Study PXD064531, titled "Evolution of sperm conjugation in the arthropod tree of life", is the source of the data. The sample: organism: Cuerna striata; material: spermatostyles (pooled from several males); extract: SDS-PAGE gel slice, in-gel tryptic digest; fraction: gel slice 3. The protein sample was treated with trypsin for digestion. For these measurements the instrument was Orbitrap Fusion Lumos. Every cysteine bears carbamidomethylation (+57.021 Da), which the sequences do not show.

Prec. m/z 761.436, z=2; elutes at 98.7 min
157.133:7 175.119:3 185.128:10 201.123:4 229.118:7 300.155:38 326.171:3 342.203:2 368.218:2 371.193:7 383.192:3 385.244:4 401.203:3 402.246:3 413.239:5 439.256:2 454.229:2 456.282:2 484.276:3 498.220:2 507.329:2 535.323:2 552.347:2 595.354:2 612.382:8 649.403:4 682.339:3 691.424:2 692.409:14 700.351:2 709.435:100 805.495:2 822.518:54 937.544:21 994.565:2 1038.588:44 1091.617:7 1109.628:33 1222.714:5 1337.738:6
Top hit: ALDLATDLPPLGGIR [very high]
Modified residues: none
Chemical formula: C68H116N18O21
Theoretical neutral mass: 1520.8562 Da
Matched intensity: 93%
Cleavages seen: 10 of 14
Protein match: Peroxiredoxin-5 (g.29071, A0A1B6H2K0)
Measured neutral mass: 1520.857 Da
Order not shown by the fragments: A1-L2, P10-L11, G12-I14
Fragment matches:
157.133	a2
175.119	y1
185.128	b2
201.123	internal-LD-CO
229.118	internal-LD
300.155	b3
326.171	internal-DLP
342.203	internal-LDL
385.244	a4
401.203	internal-DLAT
402.246	y4
413.239	b4
456.282	a5
484.276	b5
535.323	internal-PPLGGI
595.354	y6-NH3
612.382	y6
682.339	b7-H2O
692.409	y7-NH3
700.351	b7
709.435	y7
805.495	y8-NH3
822.518	y8
937.544	y9
1038.588	y10
1091.617	y11-H2O
1109.628	y11
1222.714	y12
1337.738	y13